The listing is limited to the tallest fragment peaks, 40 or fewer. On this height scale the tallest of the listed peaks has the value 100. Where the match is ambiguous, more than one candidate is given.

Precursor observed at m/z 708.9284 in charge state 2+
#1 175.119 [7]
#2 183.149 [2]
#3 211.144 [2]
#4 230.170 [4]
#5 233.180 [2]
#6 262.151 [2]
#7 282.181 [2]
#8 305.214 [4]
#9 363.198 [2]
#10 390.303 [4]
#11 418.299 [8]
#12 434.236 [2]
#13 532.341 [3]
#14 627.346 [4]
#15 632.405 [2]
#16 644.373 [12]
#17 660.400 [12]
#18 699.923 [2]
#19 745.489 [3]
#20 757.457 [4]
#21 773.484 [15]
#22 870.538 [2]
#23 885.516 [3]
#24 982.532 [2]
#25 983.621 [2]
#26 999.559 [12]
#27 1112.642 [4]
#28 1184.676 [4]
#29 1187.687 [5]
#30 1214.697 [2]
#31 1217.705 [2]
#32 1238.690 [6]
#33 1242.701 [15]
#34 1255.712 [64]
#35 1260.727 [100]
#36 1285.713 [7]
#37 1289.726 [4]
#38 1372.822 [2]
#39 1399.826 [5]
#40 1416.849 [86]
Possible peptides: {"(tmtpro)-LNQLPLATSR": "very high"}
Modifications: a TMTpro tag on the N-terminus
Calculated mass: 1415.8421 Da
Precursor error: +0.1 ppm
Backbone bonds with an ion: 9 of 9
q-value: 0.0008
Measured neutral mass: 1415.842 Da
Annotation:
1416.849  p+
773.484  b4+
660.400  b3+
999.559  y9+
644.373  y6+
418.299  b1+
175.119  y1+
627.346  y6-NH3+
390.303  a1+
305.214  tag ion
757.457  y7+
885.516  y8+
532.341  b2+
745.489  a4+
282.181  PLA internal
434.236  y4+
982.532  y9-NH3+
870.538  b5+
699.923  p-H2O++
632.405  a3+
262.151  y2+
983.621  b6+
363.198  y3+

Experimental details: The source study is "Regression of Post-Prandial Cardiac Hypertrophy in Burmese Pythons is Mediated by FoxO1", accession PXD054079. The biological material was derived from Python bivittatus. Experimental condition: material: heart ventricle tissue; mixed: pooled feeding timepoints (TMT multiplex). Digest: trypsin. The instrument used was Q Exactive HF-X. Charge deconvolution was applied to those fragments whose charge was readable.